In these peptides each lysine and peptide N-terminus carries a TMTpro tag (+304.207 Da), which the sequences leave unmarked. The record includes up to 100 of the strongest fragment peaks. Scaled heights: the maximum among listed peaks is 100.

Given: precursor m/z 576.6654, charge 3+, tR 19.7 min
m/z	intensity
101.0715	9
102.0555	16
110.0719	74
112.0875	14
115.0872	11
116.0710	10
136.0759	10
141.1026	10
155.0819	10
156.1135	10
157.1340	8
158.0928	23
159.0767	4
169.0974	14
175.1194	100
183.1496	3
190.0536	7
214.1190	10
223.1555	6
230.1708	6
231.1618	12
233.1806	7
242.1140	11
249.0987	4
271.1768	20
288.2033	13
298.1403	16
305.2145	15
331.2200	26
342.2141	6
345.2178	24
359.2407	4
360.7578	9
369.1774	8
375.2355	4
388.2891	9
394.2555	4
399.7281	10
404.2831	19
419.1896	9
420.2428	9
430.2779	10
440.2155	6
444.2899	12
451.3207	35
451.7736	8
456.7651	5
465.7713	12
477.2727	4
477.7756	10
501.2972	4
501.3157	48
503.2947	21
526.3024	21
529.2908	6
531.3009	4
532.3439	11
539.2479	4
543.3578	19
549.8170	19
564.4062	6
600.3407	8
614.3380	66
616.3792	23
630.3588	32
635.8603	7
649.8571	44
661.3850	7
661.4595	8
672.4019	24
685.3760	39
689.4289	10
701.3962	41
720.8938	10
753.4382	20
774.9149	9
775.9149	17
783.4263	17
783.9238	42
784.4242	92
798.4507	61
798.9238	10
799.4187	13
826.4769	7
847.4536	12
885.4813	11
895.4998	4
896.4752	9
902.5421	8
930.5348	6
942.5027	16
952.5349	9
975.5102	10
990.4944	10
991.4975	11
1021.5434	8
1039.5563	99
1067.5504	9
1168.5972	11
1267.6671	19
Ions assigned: imm. E 102.0555, imm. R-NH3 112.0875, internal-PA-CO 141.1026, internal-PG 155.0819, y1-NH3 158.0928, internal-PA 169.0974, y1 175.1194, internal-AAA 214.1190, b1(2+) 231.1618, internal-PGS 242.1140, y2-NH3 271.1768, y2 288.2033, internal-PAE 298.1403, cleaved tag 305.2145, y3-NH3 342.2141, b3(2+) 345.2178, y3 359.2407, internal-PAEA 369.1774, y8(2+) 399.7281, y4 430.2779, internal-PAEAA 440.2155, b6-H2O(2+) 456.7651, b6(2+) 465.7713, y5 501.3157, internal-PGSPAE 539.2479, b2-NH3 543.3578, b8(2+) 549.8170, b9(2+) 614.3380, y6 630.3588, b10(2+) 649.8571, b3-NH3 672.4019, b11(2+) 685.3760, b3 689.4289, y7 701.3962, b12(2+) 720.8938, y8 798.4507, b5-NH3 826.4769, y9 885.4813, a6 902.5421, b6 930.5348, y10 942.5027, y11-H2O 1021.5434, y11 1039.5563, y12 1168.5972, y13 1267.6671
Best hit: RVEPGSPAEAAALR
Conf.: 99%
Elemental formula: C68[13C]7H127N21[15N]2O23 | Monoisotopic mass: 1726.9651 Da | Precursor mass error: +5.4 ppm | Explained intensity: 57% | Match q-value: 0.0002 | Protein match: Na(+)/H(+) exchange regulatory cofactor NHE-RF2 (Nherf2, Q9JHL1) | Protein's organism: Mus musculus | Stretches of unproven order: none

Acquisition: The specimen is from Mus musculus. Sample conditions: run type: fraction series; material: liver; fraction: 22. Peptides were produced with trypsin as the protease. Measured on Orbitrap Exploris 480 (HCD).